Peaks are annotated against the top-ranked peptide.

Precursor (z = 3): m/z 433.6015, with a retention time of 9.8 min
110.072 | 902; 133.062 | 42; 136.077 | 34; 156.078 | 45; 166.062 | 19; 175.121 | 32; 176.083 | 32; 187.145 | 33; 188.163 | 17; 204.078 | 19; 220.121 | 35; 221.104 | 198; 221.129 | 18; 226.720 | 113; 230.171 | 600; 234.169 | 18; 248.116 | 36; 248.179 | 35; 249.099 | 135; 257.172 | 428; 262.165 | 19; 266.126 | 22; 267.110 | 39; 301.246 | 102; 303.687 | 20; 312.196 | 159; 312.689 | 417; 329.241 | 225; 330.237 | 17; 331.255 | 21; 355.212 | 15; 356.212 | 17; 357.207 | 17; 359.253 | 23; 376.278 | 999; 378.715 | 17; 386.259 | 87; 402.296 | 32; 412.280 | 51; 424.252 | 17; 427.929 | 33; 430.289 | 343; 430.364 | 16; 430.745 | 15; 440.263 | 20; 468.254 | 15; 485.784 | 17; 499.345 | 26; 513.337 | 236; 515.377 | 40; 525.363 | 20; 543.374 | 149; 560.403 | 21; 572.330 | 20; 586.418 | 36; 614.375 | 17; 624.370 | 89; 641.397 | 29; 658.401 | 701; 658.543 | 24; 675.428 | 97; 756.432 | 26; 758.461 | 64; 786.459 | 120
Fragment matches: y1 +K(+229.16) (376.278); y2 +H (513.337); y2 2+ (257.172); y3 +Q (641.397); y4 2+ +D (378.715); y6 2+ +TL (485.784); b1 +(+229.16)-V (329.241); b2 +T (430.289); b3 +L (543.374); b4 +D (658.401); b5 +Q (786.459); y1-NH3 (359.253); y3-NH3 (624.370); y3-NH3 2+ (312.689); b2-H2O (412.280); b3-H2O (525.363); a1 (301.246); a2 (402.296); a3 (515.377); a5 (758.461); p-NH3 3+ (427.929); int(QH) (266.126); Imm-H (110.072); cleaved tag (230.171)
Proposed peptides:
- (+229.16)-VTLDQHK(+229.16): 0.99
Modifications: a TMT 6/10/11-plex tag on the N-terminus and a TMT 6/10/11-plex tag on K7
Chemical formula: C52[13C]8H101N13[15N]2O16
Calculated mass: 1297.7760 Da
Mass error: +5.1 ppm
Share of listed intensity explained: 78%
Bond coverage: 6 of 6
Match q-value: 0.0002
Neutral mass: 1297.783 Da

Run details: This sample is of Arabidopsis thaliana origin. Conditions of this sample: material: whole seedlings. Proteins were proteolysed with trypsin. For these measurements the instrument was Q Exactive and fragmentation was done by HCD.